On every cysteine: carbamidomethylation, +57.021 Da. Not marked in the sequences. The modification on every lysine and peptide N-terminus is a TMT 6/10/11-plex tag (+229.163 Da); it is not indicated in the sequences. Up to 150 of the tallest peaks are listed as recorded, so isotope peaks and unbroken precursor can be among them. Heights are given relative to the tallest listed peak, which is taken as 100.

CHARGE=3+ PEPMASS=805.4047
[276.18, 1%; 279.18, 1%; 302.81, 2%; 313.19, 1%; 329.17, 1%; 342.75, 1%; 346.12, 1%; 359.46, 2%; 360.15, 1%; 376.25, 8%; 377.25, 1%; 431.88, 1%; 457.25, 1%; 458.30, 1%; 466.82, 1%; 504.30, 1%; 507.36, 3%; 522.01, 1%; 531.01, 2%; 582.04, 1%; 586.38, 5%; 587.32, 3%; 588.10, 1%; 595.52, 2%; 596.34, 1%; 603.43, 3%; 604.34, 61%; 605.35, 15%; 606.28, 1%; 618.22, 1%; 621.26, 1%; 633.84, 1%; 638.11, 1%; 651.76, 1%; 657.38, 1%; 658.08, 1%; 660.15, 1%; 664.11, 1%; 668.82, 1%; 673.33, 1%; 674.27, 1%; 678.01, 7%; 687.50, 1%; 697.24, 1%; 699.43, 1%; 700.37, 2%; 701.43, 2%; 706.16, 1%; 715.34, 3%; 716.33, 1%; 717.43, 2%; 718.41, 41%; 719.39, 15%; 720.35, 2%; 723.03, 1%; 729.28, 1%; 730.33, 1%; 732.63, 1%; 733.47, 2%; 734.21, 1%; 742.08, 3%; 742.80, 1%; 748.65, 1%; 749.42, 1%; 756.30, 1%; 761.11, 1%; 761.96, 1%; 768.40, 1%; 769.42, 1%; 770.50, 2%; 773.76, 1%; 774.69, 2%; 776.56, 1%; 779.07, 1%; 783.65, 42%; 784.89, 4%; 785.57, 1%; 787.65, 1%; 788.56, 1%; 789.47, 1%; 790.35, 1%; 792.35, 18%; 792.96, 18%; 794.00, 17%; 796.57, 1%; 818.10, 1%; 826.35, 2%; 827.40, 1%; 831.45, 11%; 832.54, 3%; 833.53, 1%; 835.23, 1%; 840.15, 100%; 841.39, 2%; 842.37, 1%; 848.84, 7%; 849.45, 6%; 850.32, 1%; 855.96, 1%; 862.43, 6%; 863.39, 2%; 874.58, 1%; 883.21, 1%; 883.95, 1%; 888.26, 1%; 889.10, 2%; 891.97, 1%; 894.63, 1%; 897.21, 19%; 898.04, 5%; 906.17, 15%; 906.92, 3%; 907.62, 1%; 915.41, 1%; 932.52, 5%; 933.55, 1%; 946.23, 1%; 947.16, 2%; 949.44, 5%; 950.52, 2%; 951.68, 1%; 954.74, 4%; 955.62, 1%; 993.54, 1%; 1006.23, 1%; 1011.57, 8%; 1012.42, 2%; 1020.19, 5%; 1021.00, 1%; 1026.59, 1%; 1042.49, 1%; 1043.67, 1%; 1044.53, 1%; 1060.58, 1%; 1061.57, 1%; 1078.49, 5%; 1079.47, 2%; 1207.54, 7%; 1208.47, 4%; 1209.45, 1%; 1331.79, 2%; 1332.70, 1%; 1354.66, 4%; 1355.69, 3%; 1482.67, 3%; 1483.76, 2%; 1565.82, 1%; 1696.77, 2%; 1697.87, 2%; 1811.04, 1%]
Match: DGGQQFSEEFQTLNPMK - secure, 99%
Mods: only the fixed ones
Formula: C100[13C]8H166N24[15N]2O34S
Intensity explained: 59%
Cleavages seen: 11 of 16
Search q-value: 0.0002
Source protein: Maleylacetoacetate isomerase (Gstz1, P57113)
Location: 41-57
Organism: Rattus norvegicus
Neutral mass: 2413.192 Da
Identified fragments:
y1 376.25
y1+i 377.25
y2 507.36
y3-H2O 586.38
b10^2 678.01
y4-NH3 701.43
b5 715.34
b5+i 716.33
y4 718.41
y4+i 719.39
b11^2 742.08
b12-H2O^2 783.65
b12^2 792.35
y5 831.45
y5+i 832.54
b13-H2O^2 840.15
b13^2 848.84
b6 862.43
b6+i 863.39
b14-H2O^2 897.21
b14^2 or y13-NH3^2 906.17
y6 932.52
y6+i 933.55
b7 949.44
b7+i 950.52
b16^2 1020.19
b8 1078.49
b8+i 1079.47
b9 1207.54
b9+i 1208.47
b10 1354.66
b10+i 1355.69
b11 1482.67
b11+i 1483.76

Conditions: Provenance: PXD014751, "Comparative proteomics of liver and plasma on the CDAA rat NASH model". The sample was obtained from Rattus norvegicus. Conditions of this sample: strain: Han Wistar (RjHan:WI); time: 12 weeks on diet; diet: CDAA and CSAA animals mixed in one TMT plex. The protease used was trypsin. The spectra come from Orbitrap Fusion Lumos, and fragmentation was by CID. MS2 resolution: low (0.5 m/z tolerance).